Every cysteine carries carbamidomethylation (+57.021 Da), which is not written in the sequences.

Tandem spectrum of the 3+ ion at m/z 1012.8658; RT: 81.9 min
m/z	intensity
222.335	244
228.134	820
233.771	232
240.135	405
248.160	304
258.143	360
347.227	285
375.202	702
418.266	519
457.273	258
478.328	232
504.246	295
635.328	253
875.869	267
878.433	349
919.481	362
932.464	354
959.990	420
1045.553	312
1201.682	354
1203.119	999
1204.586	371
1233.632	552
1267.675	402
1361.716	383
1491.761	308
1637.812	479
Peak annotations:
ion	m/z
y2	248.16
y3	347.23
y4	418.27
y11	1233.63
y12	1361.72
y16²⁺	919.48
y21²⁺	1203.12
b2	228.13
b3	375.20
b4	504.25
b16²⁺	959.99
b11-NH3²⁺	635.33
int(EK-H2O)	240.14
int(EK)	258.14
Interpretation: NLFEKPIEIDSIFEKDEMIDVIAVTK - 0.90
Modifications: none; Elemental formula: C138H222N30O44S; Calculated mass: 3035.5777 Da; Matched intensity: 62%; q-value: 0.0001; Protein match: Large ribosomal subunit protein uL3 (ASPBRDRAFT_192519, A0A1L9UXM0); Protein positions: 223-248; Protein's organism: Aspergillus brasiliensis; Measured neutral mass: 3035.576 Da

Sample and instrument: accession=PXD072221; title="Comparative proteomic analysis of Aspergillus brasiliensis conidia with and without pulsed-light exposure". Source organism: Aspergillus brasiliensis CBS 101740. Proteolysis was carried out with trypsin. Mass spectrometer: Q Exactive HF.